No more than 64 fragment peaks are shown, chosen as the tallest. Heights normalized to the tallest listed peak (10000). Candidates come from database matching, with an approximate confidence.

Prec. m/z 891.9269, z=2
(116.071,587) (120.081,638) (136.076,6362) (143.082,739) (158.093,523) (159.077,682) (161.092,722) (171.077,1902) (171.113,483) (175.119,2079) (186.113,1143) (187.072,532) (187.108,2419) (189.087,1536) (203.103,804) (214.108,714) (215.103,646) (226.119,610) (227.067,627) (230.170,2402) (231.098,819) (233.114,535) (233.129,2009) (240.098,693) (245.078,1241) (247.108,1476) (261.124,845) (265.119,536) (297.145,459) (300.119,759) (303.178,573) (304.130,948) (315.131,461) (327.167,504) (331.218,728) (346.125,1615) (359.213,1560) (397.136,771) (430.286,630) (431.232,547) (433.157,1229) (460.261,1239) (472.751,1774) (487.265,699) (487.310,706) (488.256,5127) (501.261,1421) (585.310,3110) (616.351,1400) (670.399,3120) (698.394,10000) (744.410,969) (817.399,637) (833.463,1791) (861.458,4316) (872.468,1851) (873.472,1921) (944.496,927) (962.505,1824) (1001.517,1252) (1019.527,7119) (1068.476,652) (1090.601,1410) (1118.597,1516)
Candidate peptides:
  [TMT6plex]-EEPIYTGVSTEDVD | high, 99%
Calculated monoisotopic mass: 1781.8410 Da; Share of listed intensity explained: 71%; Cleavages seen: 9 of 13; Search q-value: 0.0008; Source protein: Hsp90 co-chaperone Cdc37 (Cdc37, Q24276); Position in protein: 376-389; Observed mass: 1781.839 Da; Stretches of unproven order: S9-D12, V13-D14
Ion assignments: y2 (233.11); b1 (359.21); b2 (488.26); b3 (585.31); b4 (698.39); b5 (861.46); b6 (962.51); b7 (1019.53); b8 (1118.60); y2-H2O (215.10); b6-H2O (944.50); b7-H2O (1001.52); a1 (331.22); a2 (460.26); a4 (670.40); a5 (833.46); a8 (1090.60); int(TG) (159.08); int(ST-CO) (161.09); int(ST-H2O) (171.08); int(VS) (187.11); int(ST) (189.09); int(TE-CO) (203.10); int(ED-H2O) (227.07); int(TE) (231.10); int(ED) (245.08); int(YT-H2O) (247.11); int(YT) (265.12); int(TED) (346.13); int(STED) (433.16); Y immonium (136.08); whole tag (230.17)

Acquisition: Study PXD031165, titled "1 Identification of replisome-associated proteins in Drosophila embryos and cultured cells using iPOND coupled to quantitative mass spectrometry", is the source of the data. Derived from Drosophila melanogaster. EdU pulse (about 10 min) or thymidine chase (30 min), formaldehyde fixation, click biotinylation, streptavidin capture; trypsin digestion, TMT10plex labelling, MudPIT LC-MS/MS on Exploris 480 (embryos) or Q Exactive HF (S2 cells), Proteome Discoverer search results. The sample: extract: iPOND streptavidin pull-down of EdU-labelled nascent chromatin; multiplexed conditions: EdU pulse and thymidine chase replicates. Cleaved with trypsin. Fragmentation: HCD.